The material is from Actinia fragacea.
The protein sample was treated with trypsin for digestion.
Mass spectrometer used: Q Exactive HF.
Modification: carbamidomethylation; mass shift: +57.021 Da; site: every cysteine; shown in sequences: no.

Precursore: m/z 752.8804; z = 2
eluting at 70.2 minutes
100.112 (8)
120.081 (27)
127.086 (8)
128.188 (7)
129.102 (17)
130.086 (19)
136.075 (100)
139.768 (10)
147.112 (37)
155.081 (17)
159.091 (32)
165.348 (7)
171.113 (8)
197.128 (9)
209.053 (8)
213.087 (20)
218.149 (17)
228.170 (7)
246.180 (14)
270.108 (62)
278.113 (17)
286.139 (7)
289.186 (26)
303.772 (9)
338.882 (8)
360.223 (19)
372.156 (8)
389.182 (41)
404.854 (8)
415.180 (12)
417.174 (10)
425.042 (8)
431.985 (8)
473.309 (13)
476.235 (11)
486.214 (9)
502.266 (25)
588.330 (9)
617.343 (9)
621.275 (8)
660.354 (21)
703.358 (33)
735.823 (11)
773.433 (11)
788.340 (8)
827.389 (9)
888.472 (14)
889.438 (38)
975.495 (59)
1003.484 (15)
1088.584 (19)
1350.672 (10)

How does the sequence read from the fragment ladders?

With a charge of 2+, the precursor at m/z 752.8804 amounts to 1503.746 Da as a neutral molecule.

y series, reading in from the C-terminus, initial value water plus a proton (19.018):
y1 147.112: +128.094 = K
y2 246.180: +99.068 = V
y4 476.235: +230.055 = a gap consistent with D + D
y6 660.354: +184.119 = maybe A + L/I; order not shown
y7 773.433: +113.079 = L/I
y8 888.472: +115.039 = D
y9 975.495: +87.023 = S
y10 1088.584: +113.089 = L/I
y12 1350.672: +262.088 = maybe D + F, or M + M; order not shown
MH+ - last y ion: 154.08 = maybe G + P; order not shown

The b-ion series, read from the N-terminus, with a start of 1.007 (one proton):
b2 155.081: +154.074 = maybe G + P; order not shown
b3 270.108: +115.027 = D
b4 417.174: +147.066 = F

These singly charged ions give only part of the sequence: [154.074 Da]DFLSDL[184.119 Da][230.055 Da]VK. I and L are not distinguished.

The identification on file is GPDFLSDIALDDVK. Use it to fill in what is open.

The gap of 154.074 is GP, calculated 154.074.
The gap of 184.119 is AL, calculated 184.121.
The gap of 230.055 is DD, calculated 230.054.
Peptide mass: 1503.746 Da (calculated).

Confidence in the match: confident, 99%
What each peak is:
270.108	b3
975.495	y9
389.182	a4
147.112	y1
120.081	immonium F
660.354	y6
1088.584	y10
130.086	y1-NH3
155.081	b2
129.102	y1-H2O
888.472	y8
246.180	y2
415.180	int ALDD
773.433	y7
476.235	y4
1350.672	y12
417.174	b4
827.389	b8-H2O
127.086	a2
228.170	y2-H2O